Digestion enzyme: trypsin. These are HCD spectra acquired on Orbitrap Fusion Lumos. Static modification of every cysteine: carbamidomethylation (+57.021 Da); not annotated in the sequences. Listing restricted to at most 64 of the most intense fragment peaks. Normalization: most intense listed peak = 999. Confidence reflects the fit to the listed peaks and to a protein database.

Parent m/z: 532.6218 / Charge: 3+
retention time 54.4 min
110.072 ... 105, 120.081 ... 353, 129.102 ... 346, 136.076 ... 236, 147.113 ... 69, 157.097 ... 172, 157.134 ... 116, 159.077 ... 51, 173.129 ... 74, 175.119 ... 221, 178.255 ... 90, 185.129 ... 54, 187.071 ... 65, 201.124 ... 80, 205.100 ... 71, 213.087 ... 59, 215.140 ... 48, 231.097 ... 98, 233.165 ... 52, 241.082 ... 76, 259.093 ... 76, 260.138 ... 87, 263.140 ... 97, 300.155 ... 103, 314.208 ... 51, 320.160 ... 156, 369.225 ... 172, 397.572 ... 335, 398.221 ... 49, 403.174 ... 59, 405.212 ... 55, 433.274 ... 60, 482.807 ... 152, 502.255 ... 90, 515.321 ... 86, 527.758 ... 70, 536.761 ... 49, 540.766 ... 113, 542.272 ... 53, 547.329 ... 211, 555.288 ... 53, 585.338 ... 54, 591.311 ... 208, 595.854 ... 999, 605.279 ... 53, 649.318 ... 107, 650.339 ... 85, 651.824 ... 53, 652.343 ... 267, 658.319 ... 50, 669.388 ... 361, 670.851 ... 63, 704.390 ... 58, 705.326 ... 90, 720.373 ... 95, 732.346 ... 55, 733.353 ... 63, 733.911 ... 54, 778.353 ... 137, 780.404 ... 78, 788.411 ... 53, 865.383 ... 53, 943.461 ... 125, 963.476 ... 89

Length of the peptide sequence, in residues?
Length: 14 residues.

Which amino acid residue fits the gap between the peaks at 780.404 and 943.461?
Gap: 163.057 | Match: tyrosine (Y) | Residue mass: 163.063

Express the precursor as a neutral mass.
Neutral mass = 3 × (m/z − 1.00728) = 1594.844 Da.

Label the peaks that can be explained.
- 120.081: Imm-F
- 129.102: a2
- 652.343: y6
- 136.076: Imm-Y
- 175.119: y1
- 369.225: y3
- 157.097: b2
- 943.461: y8
- 540.766: y9²⁺
- 110.072: Imm-H
- 720.373: y12²⁺
- 780.404: y7
- 670.851: y11²⁺
- 555.288: y5
- 542.272: int. LHYQ
- 398.221: int. FLH

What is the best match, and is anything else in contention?
GVVFLHYQPGEPPR (0.90) or EEFPEVIRPVQPR (0.05)
The evidence is split between these peptides.

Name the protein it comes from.
4Fe-4S ferredoxin, iron-sulfur binding protein (Moth_1453, Q2RIH6), residues 734 to 747; it is shared, with other genes numbering 2.

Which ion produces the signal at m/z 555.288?
At m/z 555.288 the ion is y5, which denotes the last 5 residues (GEPPR), charge 1+.